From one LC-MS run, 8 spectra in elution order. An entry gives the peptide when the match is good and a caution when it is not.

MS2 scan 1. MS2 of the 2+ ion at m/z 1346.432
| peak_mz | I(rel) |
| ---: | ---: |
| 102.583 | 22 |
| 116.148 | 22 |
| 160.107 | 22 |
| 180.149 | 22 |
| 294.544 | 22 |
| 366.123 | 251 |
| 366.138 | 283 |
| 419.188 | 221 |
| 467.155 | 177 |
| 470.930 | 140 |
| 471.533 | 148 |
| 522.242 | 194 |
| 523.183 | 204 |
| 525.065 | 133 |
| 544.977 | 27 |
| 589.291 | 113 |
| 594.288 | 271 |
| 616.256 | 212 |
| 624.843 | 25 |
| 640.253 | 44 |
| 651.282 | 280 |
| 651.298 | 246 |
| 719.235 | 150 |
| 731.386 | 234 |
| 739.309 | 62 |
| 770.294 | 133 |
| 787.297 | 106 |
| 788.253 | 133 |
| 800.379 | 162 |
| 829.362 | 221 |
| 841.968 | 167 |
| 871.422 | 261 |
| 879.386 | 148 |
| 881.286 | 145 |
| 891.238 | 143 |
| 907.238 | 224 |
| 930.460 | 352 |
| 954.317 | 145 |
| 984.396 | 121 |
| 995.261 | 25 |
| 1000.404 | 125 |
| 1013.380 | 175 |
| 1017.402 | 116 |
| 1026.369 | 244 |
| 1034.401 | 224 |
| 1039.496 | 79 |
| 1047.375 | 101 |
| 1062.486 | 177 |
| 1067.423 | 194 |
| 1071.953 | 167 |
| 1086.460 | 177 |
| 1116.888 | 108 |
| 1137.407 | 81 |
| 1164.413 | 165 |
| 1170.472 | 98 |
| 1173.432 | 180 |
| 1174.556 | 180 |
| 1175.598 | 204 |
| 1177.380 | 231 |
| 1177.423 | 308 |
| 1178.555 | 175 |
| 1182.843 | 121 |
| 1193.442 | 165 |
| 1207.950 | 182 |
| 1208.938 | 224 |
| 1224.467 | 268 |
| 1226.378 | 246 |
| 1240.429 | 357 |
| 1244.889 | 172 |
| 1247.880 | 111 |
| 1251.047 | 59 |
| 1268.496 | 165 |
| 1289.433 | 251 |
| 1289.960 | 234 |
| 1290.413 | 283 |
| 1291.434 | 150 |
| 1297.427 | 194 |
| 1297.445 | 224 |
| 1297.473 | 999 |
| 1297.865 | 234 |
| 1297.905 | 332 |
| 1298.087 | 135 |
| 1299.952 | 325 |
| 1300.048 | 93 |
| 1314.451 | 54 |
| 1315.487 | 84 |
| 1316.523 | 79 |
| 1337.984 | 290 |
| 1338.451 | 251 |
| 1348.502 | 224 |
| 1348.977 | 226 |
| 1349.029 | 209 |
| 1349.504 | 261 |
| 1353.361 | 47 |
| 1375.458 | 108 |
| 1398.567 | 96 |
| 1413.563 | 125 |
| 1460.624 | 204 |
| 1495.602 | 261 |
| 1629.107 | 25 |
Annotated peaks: 1297.473 is p-98^2+, 1240.429 is y25-98^2+, 1290.413 is y12-18, 1289.433 is y25^2+, 651.298 is y7, 522.242 is y6, 1291.434 is y12-17
Assignment: GGGAGGNSDSDNLDS[Phospho]TDC[Carbamidomethyl]NS[Phospho]ESSSGGK, long shot, 15%; or GGGAGGNSDSDNLDST[Phospho]DC[Carbamidomethyl]NS[Phospho]ESSSGGK, long shot, 15%; or GGGAGGNS[Phospho]DSDNLDSTDC[Carbamidomethyl]NS[Phospho]ESSSGGK, long shot, 5%
The doubt is over which residue is modified.

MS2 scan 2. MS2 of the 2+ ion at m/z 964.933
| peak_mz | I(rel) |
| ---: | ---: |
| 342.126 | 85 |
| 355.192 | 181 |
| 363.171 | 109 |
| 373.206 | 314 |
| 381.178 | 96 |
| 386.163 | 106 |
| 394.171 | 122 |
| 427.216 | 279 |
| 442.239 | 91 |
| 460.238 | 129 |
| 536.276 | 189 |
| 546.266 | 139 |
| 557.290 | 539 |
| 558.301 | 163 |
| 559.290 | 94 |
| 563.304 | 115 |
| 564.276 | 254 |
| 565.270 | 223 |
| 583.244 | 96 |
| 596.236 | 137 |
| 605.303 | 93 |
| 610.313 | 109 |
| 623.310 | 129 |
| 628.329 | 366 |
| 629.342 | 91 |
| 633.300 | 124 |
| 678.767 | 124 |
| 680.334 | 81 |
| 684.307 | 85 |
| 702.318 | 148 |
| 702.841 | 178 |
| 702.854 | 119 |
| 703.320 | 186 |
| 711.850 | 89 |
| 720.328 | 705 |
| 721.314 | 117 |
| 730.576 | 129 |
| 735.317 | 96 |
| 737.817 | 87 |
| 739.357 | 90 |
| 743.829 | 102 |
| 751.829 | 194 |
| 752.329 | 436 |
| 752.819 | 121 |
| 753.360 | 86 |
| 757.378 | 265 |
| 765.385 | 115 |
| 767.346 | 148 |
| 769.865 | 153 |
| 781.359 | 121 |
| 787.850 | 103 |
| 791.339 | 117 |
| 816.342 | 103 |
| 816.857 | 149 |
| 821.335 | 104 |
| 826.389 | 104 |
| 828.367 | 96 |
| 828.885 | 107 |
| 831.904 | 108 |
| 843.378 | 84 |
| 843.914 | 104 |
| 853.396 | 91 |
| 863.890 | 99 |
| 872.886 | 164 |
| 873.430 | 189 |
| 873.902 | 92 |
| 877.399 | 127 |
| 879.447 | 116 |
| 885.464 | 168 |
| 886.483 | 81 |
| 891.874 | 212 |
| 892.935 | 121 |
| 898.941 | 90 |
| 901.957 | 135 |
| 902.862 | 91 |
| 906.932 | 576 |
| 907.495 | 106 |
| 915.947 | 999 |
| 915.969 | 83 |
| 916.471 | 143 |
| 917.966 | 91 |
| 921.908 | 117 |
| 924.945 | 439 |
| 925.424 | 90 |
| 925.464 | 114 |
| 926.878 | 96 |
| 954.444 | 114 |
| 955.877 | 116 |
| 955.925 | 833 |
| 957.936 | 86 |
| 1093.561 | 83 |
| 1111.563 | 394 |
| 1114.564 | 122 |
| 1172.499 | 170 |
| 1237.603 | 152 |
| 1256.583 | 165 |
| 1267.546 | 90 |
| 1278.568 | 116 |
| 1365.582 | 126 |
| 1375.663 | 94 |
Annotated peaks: 915.947 is p-98^2+, 955.925 is p-18^2+, 720.328 is b7-98, 557.290 is y5, 1111.563 is y10, 628.329 is y6, 373.206 is y3, 427.216 is b4, 757.378 is y7, 564.276 is b5, 891.874 is b16^2+, 751.829 is y13^2+, 536.276 is a5, 355.192 is y3-18, 702.841 is y13-98^2+, 1172.499 is b10, 885.464 is y8, 872.886 is y15^2+, 546.266 is b5-18, 460.238 is y4, 1365.582 is y12, 633.300 is b6-18, 1278.568 is y11, 610.313 is y6-18, 816.342 is y14^2+, 863.890 is y15-18^2+, 735.317 is b13^2+, 739.357 is y7-18, 1093.561 is y10-18
Assignment: SPLEHSS[Phospho]PEKEAPSPEK, very likely, 95%
Bond coverage: 13 of 16

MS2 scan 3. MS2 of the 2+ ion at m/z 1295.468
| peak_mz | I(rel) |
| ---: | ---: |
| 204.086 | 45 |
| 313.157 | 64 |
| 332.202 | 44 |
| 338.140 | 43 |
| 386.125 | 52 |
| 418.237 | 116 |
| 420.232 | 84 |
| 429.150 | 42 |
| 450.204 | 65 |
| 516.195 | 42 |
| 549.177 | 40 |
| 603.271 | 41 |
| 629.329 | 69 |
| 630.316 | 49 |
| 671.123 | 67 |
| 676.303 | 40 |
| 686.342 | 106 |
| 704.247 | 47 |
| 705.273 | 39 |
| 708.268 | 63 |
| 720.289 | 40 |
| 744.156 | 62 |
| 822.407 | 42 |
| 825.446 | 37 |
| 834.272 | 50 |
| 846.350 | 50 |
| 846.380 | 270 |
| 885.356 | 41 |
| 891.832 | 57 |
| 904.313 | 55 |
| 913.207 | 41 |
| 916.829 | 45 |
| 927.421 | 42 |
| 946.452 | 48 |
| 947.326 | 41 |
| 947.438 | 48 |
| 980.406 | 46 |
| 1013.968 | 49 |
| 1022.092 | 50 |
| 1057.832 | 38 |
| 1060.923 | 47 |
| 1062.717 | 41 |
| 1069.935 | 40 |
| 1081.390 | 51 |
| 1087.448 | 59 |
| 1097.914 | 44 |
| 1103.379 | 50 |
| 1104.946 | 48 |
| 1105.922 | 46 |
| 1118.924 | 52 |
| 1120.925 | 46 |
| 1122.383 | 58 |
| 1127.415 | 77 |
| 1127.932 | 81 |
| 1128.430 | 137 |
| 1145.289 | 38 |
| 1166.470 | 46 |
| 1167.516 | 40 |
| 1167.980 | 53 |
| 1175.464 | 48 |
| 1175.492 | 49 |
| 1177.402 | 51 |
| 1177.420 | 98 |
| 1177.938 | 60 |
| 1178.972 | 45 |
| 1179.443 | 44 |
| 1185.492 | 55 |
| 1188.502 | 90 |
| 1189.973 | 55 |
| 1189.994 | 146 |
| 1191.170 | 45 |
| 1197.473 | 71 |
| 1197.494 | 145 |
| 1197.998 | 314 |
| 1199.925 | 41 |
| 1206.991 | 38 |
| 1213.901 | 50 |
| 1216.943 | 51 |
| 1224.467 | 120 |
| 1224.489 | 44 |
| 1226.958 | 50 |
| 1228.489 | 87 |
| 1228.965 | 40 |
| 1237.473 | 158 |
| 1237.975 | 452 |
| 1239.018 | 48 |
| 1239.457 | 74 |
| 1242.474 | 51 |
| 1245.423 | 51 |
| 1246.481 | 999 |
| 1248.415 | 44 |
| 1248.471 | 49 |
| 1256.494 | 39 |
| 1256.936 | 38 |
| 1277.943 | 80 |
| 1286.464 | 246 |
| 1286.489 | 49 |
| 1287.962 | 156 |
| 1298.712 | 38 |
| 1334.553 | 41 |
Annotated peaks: 1246.481 is p-98^2+, 846.380 is y8, 1286.464 is p-18^2+, 1237.473 is b12-98, 418.237 is y4, 686.342 is y7, 1127.415 is y21-98^2+, 629.329 is y6, 450.204 is b4, 1177.938 is y22-98^2+, 1081.390 is b20-98^2+, 1213.901 is b22-17^2+, 1226.958 is y22^2+, 927.421 is y9-18, 947.326 is b8, 720.289 is y13-18^2+
Assignment: HTPNTS[Phospho]DNEGSDT[Phospho]EVC[Carbamidomethyl]GPNSPSK, long shot, 30%; or HT[Phospho]PNTSDNEGSDT[Phospho]EVC[Carbamidomethyl]GPNSPSK, long shot, 30%; or HTPNT[Phospho]SDNEGSDT[Phospho]EVC[Carbamidomethyl]GPNSPSK, long shot, 10%; or HTPNTSDNEGS[Phospho]DT[Phospho]EVC[Carbamidomethyl]GPNSPSK, long shot, 10%
The doubt is over which residue is modified.

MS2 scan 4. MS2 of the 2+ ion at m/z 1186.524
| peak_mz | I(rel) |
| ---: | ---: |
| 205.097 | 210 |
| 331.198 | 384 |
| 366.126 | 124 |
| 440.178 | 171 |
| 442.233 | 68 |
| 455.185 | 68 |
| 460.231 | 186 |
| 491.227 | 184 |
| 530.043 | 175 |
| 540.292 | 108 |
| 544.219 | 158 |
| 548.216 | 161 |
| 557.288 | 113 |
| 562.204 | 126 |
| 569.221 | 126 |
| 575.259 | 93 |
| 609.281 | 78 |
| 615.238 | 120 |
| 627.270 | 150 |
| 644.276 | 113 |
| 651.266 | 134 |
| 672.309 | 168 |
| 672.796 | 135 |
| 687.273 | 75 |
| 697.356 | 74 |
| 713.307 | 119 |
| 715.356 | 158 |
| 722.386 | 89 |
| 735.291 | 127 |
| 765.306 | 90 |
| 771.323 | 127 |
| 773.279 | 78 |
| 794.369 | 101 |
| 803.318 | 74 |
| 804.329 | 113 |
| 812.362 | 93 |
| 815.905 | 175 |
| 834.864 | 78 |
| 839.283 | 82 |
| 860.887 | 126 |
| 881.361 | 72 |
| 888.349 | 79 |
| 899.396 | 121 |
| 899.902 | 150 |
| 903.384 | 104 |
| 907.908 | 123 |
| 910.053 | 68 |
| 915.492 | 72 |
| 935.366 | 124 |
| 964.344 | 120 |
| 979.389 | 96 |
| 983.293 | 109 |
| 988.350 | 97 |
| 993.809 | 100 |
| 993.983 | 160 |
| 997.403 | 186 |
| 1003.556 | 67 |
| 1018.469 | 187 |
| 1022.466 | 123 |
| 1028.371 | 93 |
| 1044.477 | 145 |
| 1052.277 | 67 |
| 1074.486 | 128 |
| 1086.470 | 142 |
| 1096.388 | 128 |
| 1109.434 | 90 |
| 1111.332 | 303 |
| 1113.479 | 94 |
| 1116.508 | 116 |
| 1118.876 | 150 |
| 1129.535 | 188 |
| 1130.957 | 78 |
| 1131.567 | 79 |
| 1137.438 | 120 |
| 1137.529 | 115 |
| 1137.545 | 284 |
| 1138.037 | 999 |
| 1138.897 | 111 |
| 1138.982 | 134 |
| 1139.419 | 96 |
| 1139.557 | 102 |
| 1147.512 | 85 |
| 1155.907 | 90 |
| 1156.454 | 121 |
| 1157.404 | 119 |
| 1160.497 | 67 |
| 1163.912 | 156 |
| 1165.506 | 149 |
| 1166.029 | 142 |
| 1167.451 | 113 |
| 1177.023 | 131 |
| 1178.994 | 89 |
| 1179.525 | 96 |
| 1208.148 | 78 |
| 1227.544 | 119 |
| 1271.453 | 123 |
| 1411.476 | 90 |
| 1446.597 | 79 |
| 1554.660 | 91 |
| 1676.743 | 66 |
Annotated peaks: 331.198 is y3, 1137.545 is p-98^2+, 1018.469 is y9, 460.231 is y4, 815.905 is y14^2+, 672.309 is y6-18, 993.983 is y18-98^2+, 899.902 is y15^2+ isotope, 1044.477 is b10-98, 1086.470 is y19^2+, 907.908 is b17-98^2+, 899.396 is y15^2+, 713.307 is b13^2+, 1113.479 is b20^2+, 575.259 is b6, 1554.660 is b14, 888.349 is b9-98, 442.233 is y4-18
Assignment: TVSASES[Phospho]EDRLVAEQETEPSK, very likely, 85%; or T[Phospho]VSASESEDRLVAEQETEPSK, long shot, 5%
The doubt is over which residue is modified.
Bond coverage: 9 of 20

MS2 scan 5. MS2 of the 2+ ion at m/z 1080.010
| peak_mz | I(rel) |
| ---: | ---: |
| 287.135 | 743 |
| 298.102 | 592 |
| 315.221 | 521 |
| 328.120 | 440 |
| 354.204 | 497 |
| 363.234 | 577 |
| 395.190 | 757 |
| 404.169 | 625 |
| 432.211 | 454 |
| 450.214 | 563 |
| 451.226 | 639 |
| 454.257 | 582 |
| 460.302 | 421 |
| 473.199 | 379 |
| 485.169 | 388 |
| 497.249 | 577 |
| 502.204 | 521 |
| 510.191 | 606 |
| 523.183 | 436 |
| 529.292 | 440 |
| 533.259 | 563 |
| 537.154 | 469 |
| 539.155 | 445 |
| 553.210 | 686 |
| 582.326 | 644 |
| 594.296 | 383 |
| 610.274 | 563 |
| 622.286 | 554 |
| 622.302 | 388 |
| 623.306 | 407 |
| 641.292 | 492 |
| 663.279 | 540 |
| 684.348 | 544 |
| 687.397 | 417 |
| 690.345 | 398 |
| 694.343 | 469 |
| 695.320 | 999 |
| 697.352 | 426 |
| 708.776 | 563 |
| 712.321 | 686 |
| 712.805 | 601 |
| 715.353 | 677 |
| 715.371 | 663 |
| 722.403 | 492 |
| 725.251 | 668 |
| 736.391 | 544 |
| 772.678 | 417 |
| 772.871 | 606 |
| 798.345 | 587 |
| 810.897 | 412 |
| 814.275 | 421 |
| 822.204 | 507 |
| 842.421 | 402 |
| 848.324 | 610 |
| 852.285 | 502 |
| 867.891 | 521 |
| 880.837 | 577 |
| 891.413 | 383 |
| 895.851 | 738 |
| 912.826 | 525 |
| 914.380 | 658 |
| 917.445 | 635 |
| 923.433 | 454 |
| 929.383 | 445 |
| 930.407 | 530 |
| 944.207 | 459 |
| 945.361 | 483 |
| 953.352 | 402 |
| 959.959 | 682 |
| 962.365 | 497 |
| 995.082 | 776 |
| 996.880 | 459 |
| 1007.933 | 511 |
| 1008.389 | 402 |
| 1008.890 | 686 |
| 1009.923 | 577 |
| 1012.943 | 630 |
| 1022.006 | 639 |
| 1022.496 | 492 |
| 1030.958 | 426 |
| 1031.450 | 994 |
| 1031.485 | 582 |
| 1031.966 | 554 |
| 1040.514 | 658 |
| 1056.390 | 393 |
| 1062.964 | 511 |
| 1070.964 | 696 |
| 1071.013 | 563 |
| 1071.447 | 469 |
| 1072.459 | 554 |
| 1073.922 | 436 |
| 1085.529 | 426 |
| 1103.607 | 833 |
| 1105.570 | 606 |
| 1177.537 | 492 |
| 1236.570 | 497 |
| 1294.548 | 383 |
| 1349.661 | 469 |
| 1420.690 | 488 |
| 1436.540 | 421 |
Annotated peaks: 1103.607 is y11, 715.371 is b7, 582.326 is b6-18, 917.445 is y19-98^2+, 712.805 is b14^2+, 450.214 is y4, 533.259 is y5-18, 1071.013 is p-18^2+, 432.211 is y4-18, 529.292 is b5, 697.352 is b7-18, 622.302 is y6
Assignment: KVTAEADSS[Phospho]SPTGILATSESK, long shot, 30%; or KVTAEADS[Phospho]SSPTGILATSESK, long shot, 25%; or KVTAEADSSS[Phospho]PTGILATSESK, long shot, 25%
The doubt is over which residue is modified.

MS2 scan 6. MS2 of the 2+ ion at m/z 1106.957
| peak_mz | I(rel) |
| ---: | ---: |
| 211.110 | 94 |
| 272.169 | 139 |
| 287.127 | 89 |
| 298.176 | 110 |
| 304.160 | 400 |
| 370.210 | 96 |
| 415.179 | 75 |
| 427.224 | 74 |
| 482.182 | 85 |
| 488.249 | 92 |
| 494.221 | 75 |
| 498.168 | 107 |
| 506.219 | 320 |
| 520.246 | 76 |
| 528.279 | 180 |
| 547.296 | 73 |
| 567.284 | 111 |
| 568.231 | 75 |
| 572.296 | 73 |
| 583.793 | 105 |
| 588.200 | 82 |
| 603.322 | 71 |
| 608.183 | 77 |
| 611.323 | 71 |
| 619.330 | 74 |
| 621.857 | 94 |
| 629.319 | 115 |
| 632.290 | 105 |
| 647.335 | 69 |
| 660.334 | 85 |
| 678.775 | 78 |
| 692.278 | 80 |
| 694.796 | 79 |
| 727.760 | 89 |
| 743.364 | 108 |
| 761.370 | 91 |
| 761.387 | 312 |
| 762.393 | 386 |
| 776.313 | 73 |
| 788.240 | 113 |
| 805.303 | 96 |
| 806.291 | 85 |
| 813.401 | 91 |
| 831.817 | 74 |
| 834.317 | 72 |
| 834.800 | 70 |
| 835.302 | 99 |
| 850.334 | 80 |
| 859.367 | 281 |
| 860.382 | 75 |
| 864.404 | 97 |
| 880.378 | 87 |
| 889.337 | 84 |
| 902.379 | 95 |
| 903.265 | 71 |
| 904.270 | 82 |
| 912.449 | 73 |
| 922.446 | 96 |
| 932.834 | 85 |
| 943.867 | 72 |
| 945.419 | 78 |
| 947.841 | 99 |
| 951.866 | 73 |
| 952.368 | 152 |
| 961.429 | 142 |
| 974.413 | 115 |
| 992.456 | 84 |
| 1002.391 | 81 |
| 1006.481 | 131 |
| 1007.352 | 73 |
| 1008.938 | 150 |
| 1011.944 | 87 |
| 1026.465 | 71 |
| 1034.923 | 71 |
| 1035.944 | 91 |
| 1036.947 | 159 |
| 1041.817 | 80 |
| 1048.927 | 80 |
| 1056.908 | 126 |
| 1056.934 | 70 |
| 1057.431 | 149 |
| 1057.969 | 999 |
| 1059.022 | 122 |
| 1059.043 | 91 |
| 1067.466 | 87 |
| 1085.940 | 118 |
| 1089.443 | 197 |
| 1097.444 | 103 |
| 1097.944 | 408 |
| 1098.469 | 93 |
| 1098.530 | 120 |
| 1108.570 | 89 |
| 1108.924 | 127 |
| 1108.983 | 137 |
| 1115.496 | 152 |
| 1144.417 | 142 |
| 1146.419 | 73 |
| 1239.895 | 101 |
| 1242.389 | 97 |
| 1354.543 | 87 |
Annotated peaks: 1057.969 is p-98^2+, 1097.944 is p-18^2+, 304.160 is y2, 506.219 is y4, 761.387 is b7, 528.279 is b5-18, 1144.417 is y10-98, 629.319 is b6-18, 788.240 is y6, 298.176 is internal PLS, 743.364 is b7-18, 1242.389 is y10, 805.303 is y7-98, 902.379 is y16-98^2+, 1108.570 is b10, 1354.543 is y12-98, 660.334 is internal PLSFTN, 889.337 is b16-17^2+, 904.270 is y7 isotope, 1007.352 is y9-98, 834.317 is y14^2+, 903.265 is y7, 647.335 is b6
Assignment: TPLSFTNPLHSDDS[Phospho]DSDER, very likely, 95%
Bond coverage: 9 of 18

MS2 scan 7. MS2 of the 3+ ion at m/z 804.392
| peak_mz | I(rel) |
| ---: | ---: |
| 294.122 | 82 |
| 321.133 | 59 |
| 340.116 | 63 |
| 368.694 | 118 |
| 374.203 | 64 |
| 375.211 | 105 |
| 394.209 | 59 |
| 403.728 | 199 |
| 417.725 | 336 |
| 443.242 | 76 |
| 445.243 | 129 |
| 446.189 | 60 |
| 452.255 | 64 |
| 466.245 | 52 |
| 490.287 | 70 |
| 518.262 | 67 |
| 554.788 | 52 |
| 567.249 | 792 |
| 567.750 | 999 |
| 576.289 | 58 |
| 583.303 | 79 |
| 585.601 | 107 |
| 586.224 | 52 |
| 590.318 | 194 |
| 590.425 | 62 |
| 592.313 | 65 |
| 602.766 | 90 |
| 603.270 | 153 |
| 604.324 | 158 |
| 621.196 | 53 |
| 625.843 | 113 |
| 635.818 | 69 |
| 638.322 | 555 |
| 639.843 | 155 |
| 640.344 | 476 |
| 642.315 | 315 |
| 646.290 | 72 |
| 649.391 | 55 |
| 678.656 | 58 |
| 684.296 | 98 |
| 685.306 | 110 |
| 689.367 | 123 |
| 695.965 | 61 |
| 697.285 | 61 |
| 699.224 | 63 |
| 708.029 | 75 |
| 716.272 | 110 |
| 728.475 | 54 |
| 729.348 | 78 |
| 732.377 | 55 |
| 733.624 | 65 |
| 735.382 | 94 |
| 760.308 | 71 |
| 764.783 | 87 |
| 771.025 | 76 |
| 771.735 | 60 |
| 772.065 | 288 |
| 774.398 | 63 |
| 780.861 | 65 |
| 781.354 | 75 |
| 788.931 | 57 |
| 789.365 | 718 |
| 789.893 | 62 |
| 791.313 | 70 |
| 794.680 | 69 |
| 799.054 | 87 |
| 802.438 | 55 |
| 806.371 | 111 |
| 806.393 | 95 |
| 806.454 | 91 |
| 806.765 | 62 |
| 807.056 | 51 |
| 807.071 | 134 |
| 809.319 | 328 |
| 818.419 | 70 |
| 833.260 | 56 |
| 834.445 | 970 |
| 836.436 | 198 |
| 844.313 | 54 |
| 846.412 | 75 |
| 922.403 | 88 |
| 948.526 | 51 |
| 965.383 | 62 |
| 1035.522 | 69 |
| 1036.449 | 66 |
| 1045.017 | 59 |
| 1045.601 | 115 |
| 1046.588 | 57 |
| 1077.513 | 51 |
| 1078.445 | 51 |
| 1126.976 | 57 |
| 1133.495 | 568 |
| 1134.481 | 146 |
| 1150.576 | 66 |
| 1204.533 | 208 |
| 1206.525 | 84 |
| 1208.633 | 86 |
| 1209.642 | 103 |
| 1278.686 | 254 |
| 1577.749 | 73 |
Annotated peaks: 567.750 is y10^2+ isotope, 834.445 is b8, 567.249 is y10^2+, 789.365 is y14^2+, 1133.495 is y10, 638.322 is b6, 417.725 is b8^2+, 809.319 is y7, 642.315 is y6, 1278.686 is b12, 1204.533 is y11, 836.436 is b16-98^2+, 604.324 is b11^2+, 639.843 is b12^2+, 445.243 is internal PLYA, 684.296 is y12^2+, 735.382 is b7, 806.454 is a8, 602.766 is y11^2+, 922.403 is y8, 1577.749 is y14, 791.313 is y7-18, 1035.522 is y10-98, 518.262 is y10-98^2+, 1036.449 is y9, 780.861 is y14-17^2+, 374.203 is internal PLY, 771.735 is p-98^3+, 466.245 is b9^2+
Assignment: VLHSSNPVPLYAPNLS[Phospho]PPADSR, near certain, 99%
Bond coverage: 11 of 21

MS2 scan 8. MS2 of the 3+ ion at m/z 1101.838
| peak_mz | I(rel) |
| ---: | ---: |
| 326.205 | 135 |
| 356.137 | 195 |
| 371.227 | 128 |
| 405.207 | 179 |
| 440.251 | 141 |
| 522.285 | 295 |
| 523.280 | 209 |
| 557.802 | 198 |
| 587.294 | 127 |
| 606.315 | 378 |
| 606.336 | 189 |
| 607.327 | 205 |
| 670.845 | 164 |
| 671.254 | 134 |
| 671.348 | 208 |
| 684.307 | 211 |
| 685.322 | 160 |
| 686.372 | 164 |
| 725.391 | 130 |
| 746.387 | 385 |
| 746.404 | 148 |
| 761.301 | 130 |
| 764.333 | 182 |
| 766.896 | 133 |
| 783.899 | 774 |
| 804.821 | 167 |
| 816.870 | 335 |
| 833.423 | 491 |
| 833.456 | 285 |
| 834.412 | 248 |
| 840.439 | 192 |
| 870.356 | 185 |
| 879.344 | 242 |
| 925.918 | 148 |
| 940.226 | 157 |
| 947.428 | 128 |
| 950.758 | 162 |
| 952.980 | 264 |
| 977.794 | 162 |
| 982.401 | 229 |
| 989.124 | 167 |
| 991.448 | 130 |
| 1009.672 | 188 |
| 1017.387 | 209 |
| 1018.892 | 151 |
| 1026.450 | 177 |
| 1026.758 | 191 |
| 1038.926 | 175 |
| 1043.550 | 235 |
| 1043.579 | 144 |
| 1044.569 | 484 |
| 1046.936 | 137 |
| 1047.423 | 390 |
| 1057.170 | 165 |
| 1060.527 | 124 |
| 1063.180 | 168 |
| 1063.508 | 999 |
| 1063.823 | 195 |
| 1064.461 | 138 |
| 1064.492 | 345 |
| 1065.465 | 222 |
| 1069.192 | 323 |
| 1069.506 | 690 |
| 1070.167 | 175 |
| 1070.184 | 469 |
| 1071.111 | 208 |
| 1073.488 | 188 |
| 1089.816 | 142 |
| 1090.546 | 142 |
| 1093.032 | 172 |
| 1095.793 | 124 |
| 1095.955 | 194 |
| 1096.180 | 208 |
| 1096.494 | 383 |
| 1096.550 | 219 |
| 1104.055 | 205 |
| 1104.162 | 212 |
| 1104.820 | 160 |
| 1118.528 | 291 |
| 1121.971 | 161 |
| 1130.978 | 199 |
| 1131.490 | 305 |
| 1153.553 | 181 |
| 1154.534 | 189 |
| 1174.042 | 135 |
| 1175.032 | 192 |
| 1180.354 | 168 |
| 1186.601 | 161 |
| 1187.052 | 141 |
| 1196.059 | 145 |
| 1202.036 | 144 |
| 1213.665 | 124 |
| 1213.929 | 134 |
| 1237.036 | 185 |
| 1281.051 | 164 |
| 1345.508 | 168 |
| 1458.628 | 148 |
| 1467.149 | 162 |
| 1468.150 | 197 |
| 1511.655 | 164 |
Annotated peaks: 783.899 is y14^2+, 833.423 is y7, 746.387 is y6, 1069.192 is p-98^3+, 522.285 is y9^2+, 1043.550 is y9, 982.401 is b9, 684.307 is b7-18, 671.348 is y12^2+ isotope, 1096.180 is p-17^3+, 1130.978 is b21^2+, 557.802 is y10^2+, 840.439 is y15^2+, 606.336 is y11^2+, 1026.450 is y28^3+, 670.845 is y12^2+, 1467.149 is y26^2+, 1121.971 is b21-18^2+, 1458.628 is y26-17^2+, 1196.059 is y22-98^2+, 440.251 is b5-18, 1187.052 is b23-98^2+, 1046.936 is b19^2+, 371.227 is b4, 587.294 is b6, 1060.527 is y19^2+
Assignment: LLGSSEDLS[Phospho]SDSESHLPEEPAPLSPQQAFR, toss-up, 40%; or LLGSSEDLSS[Phospho]DSESHLPEEPAPLSPQQAFR, long shot, 35%
The doubt is over which residue is modified.

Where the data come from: The sample is from Homo sapiens. Cleavage enzyme: trypsin. The mass spectrometer was autoflex.